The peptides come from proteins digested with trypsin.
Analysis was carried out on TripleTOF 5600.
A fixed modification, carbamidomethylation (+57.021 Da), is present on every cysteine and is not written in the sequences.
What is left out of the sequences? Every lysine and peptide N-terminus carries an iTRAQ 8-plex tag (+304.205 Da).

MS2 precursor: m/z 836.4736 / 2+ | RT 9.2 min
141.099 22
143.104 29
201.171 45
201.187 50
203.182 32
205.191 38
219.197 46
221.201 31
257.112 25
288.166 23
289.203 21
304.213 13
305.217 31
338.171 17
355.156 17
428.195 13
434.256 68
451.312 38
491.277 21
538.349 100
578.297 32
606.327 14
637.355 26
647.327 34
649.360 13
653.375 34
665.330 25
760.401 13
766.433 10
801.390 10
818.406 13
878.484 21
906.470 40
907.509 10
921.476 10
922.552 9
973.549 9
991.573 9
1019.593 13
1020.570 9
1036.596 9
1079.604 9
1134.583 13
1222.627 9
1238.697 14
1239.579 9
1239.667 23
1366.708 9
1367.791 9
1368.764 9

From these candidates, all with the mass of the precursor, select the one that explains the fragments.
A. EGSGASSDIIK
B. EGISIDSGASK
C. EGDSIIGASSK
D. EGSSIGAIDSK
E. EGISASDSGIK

EGSSIGAIDSK, labeled D. How many b and y ions does each candidate match? 5 for A, 6 for B, 6 for C, 10 for D and 4 for E.

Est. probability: 99%
Explained peaks: 434.256 -> b1; 451.312 -> y1; 491.277 -> b2; 538.349 -> y2; 578.297 -> b3; 647.327 -> b4-H2O; 653.375 -> y3; 665.330 -> b4; 760.401 -> b5-H2O; 878.484 -> a7; 906.470 -> b7; 1134.583 -> b9; 1238.697 -> y10